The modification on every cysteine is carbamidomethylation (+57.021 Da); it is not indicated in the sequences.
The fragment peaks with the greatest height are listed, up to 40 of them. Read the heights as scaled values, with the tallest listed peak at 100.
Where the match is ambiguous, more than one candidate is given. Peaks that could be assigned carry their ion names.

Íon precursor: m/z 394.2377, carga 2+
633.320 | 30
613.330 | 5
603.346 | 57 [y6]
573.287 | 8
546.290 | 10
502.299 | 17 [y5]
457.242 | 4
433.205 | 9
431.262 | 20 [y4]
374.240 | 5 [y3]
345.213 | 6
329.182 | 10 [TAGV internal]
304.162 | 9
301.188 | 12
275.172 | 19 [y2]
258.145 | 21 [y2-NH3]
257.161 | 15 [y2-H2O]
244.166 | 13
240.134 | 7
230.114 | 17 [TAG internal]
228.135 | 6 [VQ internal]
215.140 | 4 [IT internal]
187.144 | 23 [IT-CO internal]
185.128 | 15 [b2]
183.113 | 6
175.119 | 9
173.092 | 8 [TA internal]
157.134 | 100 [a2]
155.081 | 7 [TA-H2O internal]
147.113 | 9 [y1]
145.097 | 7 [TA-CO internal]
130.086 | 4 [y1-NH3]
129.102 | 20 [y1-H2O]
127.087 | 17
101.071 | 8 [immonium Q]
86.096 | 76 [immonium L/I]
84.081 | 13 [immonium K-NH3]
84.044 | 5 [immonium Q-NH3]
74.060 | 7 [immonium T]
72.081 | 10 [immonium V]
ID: AITAGVQK (99%)
PTMs: none
Molecular formula: C34H62N10O11
Mass error: +1.1 ppm
Backbone bonds with an ion: 6 of 7
Taxon: Toxoplasma gondii
Neutral mass: 786.461 Da
Residues whose order the peaks leave open: A1-I2

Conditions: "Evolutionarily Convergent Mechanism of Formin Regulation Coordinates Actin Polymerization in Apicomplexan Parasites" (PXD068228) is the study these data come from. Sample species: Toxoplasma gondii ME49. Conditions of this sample: strain: ME49; extract: in-gel tryptic digest. For digestion, trypsin was used. The peptides were measured on Orbitrap Eclipse.